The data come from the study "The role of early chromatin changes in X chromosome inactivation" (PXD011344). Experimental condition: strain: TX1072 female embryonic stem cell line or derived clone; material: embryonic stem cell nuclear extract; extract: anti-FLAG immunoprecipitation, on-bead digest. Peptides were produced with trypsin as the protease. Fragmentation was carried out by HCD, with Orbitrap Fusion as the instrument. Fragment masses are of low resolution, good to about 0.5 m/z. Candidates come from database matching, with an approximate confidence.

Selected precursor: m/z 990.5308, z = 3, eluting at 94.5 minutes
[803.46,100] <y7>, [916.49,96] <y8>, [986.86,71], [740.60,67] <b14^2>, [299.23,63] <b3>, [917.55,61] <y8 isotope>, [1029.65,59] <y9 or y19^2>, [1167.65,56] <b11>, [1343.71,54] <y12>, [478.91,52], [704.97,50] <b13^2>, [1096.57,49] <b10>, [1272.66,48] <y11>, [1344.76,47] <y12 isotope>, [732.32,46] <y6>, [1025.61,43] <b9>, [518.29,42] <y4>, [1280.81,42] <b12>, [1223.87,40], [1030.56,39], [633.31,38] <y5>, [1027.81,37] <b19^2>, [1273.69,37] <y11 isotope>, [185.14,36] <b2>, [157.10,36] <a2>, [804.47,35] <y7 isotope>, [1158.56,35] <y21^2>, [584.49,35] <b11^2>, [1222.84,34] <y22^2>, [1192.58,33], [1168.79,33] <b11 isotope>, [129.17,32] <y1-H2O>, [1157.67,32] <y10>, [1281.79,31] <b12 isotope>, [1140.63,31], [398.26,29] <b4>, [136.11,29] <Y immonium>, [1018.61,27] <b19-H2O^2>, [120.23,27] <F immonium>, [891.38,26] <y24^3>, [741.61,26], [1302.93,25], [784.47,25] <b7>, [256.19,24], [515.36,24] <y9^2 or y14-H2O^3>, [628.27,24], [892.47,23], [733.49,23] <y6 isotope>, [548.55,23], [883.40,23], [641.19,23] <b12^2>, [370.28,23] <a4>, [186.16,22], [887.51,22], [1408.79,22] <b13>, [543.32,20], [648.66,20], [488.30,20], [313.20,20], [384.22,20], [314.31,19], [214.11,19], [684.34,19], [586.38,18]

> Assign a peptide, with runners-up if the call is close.
AINVQEEKIAALQAFADQLIAVDHYAK
Match confidence: firm

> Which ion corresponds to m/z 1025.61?
The peak at m/z 1025.61 comes from b9, that is, the first 9 residues (AINVQEEKI), charge 1+.

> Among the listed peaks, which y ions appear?
y4, y5, y6, y7, y8, y10, y11, y12, y21, y22 and y24.